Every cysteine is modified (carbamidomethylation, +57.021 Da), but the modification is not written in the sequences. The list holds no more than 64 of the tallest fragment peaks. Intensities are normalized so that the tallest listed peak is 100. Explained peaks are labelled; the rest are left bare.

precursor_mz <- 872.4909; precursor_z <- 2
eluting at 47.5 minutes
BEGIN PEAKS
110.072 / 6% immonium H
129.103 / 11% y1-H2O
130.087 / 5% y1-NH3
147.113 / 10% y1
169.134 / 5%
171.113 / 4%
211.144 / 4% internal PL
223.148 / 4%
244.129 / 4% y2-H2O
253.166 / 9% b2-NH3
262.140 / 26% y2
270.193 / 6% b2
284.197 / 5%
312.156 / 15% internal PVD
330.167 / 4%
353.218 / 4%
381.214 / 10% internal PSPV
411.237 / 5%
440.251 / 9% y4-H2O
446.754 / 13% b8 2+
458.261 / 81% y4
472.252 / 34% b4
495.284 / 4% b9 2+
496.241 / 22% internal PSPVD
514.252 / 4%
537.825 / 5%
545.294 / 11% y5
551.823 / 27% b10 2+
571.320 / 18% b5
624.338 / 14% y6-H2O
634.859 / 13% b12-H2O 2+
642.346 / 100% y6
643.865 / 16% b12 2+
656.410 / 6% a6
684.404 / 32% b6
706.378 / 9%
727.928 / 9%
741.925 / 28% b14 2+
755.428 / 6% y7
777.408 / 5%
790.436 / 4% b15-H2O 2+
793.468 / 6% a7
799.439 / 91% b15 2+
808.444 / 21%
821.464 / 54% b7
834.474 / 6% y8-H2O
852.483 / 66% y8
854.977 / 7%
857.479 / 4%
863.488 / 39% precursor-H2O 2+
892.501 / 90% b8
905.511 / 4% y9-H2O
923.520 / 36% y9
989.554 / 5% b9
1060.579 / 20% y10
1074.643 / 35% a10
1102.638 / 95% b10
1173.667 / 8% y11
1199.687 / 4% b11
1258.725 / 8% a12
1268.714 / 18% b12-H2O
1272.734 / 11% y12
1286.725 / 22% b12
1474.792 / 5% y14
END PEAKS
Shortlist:
1. LRSDVIHAPLPSPVDK, probability 0.99
PTMs: none; Chemical formula: C78H130N22O23; Explained intensity: 92%; Cleavages seen: 12 of 15; Species: Homo sapiens; Measured neutral mass: 1742.967 Da

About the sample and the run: Organism of origin: Homo sapiens. Sample conditions: material: bladder tissue; method: LC-MS/MS, Q Exactive HF. The sample was digested using trypsin. MS2 fragmentation method: HCD.